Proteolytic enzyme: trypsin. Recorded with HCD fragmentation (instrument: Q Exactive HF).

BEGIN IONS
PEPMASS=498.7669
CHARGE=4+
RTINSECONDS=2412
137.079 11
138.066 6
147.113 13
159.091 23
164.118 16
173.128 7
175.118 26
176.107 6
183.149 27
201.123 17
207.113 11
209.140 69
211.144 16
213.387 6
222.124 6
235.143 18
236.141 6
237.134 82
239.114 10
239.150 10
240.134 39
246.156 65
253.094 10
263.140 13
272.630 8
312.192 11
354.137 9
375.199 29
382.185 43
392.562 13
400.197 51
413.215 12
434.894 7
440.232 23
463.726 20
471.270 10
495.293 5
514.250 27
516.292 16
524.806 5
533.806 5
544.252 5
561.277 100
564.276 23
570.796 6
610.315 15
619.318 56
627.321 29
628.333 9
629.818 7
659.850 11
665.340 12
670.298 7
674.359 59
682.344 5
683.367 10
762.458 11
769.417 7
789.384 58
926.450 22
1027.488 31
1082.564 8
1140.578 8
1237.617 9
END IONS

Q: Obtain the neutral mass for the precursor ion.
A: Mass (neutral) 1991.038 Da, computed as (m/z − 1.00728) × 4.

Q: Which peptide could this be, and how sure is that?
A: HVYVQKPLTHDIWEAR (prob. 99%)

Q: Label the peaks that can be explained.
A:
m/z 175.118: y1
m/z 246.156: y2
m/z 375.199: y3
m/z 561.277: y4
m/z 674.359: y5
m/z 789.384: y6
m/z 926.450: y7
m/z 463.726: y7(2+)
m/z 1027.488: y8
m/z 514.250: y8(2+)
m/z 1140.578: y9
m/z 570.796: y9(2+)
m/z 1237.617: y10
m/z 619.318: y10(2+)
m/z 413.215: y10(3+)
m/z 683.367: y11(2+)
m/z 237.134: b2
m/z 400.197: b3
m/z 627.321: b5
m/z 533.806: b9(2+)
m/z 659.850: b11(2+)
m/z 440.232: b11(3+)
m/z 544.252: y4-17
m/z 272.630: y4-17(2+)
m/z 610.315: y10-18(2+)
m/z 382.185: b3-18
m/z 524.806: b9-18(2+)
m/z 209.140: a2
m/z 183.149: internal PL-28
m/z 211.144: internal PL
m/z 235.143: internal VY-28
m/z 239.114: internal TH
m/z 253.094: internal HD
m/z 263.140: internal VY
m/z 312.192: internal PLT
m/z 354.137: internal THD
m/z 564.276: internal PLTHD
m/z 159.091: imm(W)

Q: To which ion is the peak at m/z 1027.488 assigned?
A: For m/z 1027.488, the assignment is y8: the last 8 residues (THDIWEAR), charge 1+.

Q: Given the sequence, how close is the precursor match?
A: Using the theoretical m/z of 498.7667, one obtains an error of +0.4 ppm.

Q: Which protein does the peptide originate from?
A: Oxidoreductase family, NAD-binding Rossmann fold (SAMN05192540_1267, A0A1H4LDE0, Maribacter dokdonensis), residues 136 to 151; it is shared, with other genes numbering 1.

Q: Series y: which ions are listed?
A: y1, y2, y3, y4, y5, y6, y7, y8, y9, y10 and y11.